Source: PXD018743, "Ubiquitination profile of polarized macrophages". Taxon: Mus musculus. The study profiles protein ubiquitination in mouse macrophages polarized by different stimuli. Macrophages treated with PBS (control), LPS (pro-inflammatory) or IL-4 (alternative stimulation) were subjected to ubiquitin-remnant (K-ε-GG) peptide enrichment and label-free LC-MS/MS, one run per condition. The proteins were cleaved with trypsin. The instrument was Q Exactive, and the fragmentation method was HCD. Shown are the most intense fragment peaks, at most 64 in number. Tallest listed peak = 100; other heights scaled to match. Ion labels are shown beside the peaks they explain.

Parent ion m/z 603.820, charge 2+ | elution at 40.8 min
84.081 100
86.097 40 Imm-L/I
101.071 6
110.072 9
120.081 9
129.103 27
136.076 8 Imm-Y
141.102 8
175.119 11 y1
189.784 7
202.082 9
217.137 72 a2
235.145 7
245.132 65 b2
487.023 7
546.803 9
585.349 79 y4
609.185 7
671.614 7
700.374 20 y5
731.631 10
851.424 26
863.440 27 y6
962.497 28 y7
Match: MLVYDPAK(gg)R - almost certain
Molecular formula: C53H87N15O15S
Intensity explained: 59%
Bonds covered: 5 of 8
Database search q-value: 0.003
Observed mass: 1205.625 Da
Stretches of unproven order: M1-L2, P6-K8